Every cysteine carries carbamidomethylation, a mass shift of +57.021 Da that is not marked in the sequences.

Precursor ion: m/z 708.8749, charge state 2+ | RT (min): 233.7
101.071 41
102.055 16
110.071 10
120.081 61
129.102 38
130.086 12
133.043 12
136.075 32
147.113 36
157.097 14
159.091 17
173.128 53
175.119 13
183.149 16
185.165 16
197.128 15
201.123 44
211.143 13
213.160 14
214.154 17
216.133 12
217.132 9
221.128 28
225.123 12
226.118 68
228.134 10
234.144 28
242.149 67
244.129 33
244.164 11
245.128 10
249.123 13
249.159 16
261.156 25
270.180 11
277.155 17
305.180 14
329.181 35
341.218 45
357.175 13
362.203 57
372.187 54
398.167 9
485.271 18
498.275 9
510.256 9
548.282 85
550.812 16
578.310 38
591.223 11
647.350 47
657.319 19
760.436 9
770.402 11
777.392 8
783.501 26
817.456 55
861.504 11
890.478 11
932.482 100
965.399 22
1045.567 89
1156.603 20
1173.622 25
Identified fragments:
y1: 147.113
y2: 234.144
y3: 305.180
y4: 362.203
y5: 548.282
y6: 647.350
y7: 760.436
y8: 817.456
y9: 932.482
y10: 1045.567
y11: 1173.622
b2: 244.129
b3: 372.187
b4: 485.271
b6: 657.319
b7: 770.402
y1-H2O: 129.102
y1-NH3: 130.086
y11-NH3: 1156.603
y11-H2O++: 578.310
b2-H2O: 226.118
a2: 216.133
LV-CO internal: 185.165
LV internal: 213.160
IQ-CO internal: 214.154
IQ internal: 242.149
GLV internal: 270.180
QLD internal: 357.175
immonium Q: 101.071
immonium W: 159.091
Sequence: (carb)-SIQLDGLVWGASK - firm, 99%
Mods: carbamylation on the N-terminus; Elemental formula: C63H101N17O20; Calculated monoisotopic mass: 1415.7409 Da; Bond coverage: 11 of 12; Protein: Elongation factor 1-delta (EEF1D, P29692); Location: 220-232; Taxon: Homo sapiens; Neutral mass: 1415.735 Da; Residues whose order the peaks leave open: S1-I2

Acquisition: Sample origin: Homo sapiens. The peptides result from digestion with trypsin. Precursor fragmentation: HCD.